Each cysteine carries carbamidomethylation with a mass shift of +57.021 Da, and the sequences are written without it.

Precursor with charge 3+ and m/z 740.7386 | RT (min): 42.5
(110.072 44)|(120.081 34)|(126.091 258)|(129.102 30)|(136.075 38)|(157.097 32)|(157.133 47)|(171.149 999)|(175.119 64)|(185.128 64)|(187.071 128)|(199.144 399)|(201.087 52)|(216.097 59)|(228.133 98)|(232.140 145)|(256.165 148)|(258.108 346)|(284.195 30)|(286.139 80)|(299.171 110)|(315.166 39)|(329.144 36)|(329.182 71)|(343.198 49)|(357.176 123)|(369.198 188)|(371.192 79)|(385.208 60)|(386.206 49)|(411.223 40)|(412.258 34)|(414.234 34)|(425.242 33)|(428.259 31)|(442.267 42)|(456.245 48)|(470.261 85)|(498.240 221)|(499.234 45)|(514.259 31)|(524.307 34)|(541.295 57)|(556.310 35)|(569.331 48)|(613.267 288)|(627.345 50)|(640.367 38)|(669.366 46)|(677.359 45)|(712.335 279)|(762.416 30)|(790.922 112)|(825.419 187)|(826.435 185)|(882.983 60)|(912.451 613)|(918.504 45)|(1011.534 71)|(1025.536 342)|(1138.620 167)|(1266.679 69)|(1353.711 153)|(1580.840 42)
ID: VVGEALAGK[+42.0106]SQLLSLVDEHGR (prob. 99%)
Chemical formula: C96H162N28O32; Calculated monoisotopic mass: 2219.1910 Da; Intensity explained: 91%; Bond coverage: 19 of 20; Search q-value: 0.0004; Observed mass: 2219.194 Da; Order not fixed by the main ion series: none
Fragment assignments:
(110.072 44) "immonium H"|(120.081 34) "?"|(126.091 258) "immonium K(ac)-NH3"|(129.102 30) "int. VG-CO"|(136.075 38) "?"|(157.097 32) "int. VG"|(157.133 47) "int. AL-CO"|(171.149 999) "a2"|(175.119 64) "y1"|(185.128 64) "int. AL"|(187.071 128) "int. GE"|(199.144 399) "b2"|(201.087 52) "int. EA"|(216.097 59) "int. SQ"|(228.133 98) "int. GK[+42.0106]"|(232.140 145) "y2"|(256.165 148) "b3"|(258.108 346) "int. GEA"|(284.195 30) "?"|(286.139 80) "int. VGE"|(299.171 110) "int. AGK[+42.0106]"|(315.166 39) "int. GK[+42.0106]S"|(329.144 36) "?"|(329.182 71) "int. SQL"|(343.198 49) "?"|(357.176 123) "int. VGEA"|(369.198 188) "y3"|(371.192 79) "int. GEAL"|(385.208 60) "b4"|(386.206 49) "int. K[+42.0106]SQ"|(411.223 40) "?"|(412.258 34) "int. LAGK[+42.0106]"|(414.234 34) "?"|(425.242 33) "b9-H2O++"|(428.259 31) "?"|(442.267 42) "int. SQLL"|(456.245 48) "b5"|(470.261 85) "?"|(498.240 221) "y4"|(499.234 45) "?"|(514.259 31) "?"|(524.307 34) "?"|(541.295 57) "?"|(556.310 35) "?"|(569.331 48) "b6"|(613.267 288) "y5"|(627.345 50) "?"|(640.367 38) "b7"|(669.366 46) "?"|(677.359 45) "y12++"|(712.335 279) "y6"|(762.416 30) "y13++"|(790.922 112) "y14++"|(825.419 187) "y7"|(826.435 185) "y15++"|(882.983 60) "y16++"|(912.451 613) "y8"|(918.504 45) "y17++"|(1011.534 71) "y19++"|(1025.536 342) "y9"|(1138.620 167) "y10"|(1266.679 69) "y11"|(1353.711 153) "y12"|(1580.840 42) "y14"

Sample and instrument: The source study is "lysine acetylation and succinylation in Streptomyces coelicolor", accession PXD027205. The analysed material came from Streptomyces coelicolor. Experimental condition: strain: M145; material: mycelium cells; medium: TSB with 50 mM glucose; time: log phase, 2 days. Peptides were generated by digestion with trypsin. Fragmentation by HCD; spectra measured on Q Exactive HF-X.